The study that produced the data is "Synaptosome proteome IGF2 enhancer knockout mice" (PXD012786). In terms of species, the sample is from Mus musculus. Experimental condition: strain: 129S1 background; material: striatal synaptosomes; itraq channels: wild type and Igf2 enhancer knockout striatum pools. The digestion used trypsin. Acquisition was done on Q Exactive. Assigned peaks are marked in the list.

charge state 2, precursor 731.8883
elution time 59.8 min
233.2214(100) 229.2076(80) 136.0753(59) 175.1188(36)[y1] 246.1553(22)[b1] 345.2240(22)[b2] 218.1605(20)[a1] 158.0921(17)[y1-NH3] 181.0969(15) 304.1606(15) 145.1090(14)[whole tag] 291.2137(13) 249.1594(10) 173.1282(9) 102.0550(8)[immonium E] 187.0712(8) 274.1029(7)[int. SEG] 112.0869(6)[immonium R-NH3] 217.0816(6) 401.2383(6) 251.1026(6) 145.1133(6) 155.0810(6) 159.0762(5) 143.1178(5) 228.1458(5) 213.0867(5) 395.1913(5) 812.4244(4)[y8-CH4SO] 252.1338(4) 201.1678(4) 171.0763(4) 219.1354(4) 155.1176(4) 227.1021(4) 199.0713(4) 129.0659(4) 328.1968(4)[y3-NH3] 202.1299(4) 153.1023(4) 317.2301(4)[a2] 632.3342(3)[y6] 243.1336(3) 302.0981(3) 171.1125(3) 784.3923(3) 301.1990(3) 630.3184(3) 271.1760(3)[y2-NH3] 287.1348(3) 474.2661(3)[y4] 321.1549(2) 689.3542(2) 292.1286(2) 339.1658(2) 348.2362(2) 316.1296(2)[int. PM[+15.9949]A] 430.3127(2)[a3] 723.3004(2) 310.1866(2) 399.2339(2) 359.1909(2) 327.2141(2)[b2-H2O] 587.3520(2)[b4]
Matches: {"[+144.1021]-TVIEPM[+15.9949]ASEGLR": 0.98}
PTMs: an iTRAQ 4-plex tag on the N-terminus and oxidation on M6
Elemental formula: C59[13C]3H107N16[15N]O21S
Precursor mass error: +0.1 ppm
Backbone bonds with an ion: 6 of 11
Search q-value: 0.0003
Protein match: Plasma membrane calcium-transporting ATPase 1 (Atp2b1, G5E829)
Protein positions: 635-646
Observed mass: 1461.762 Da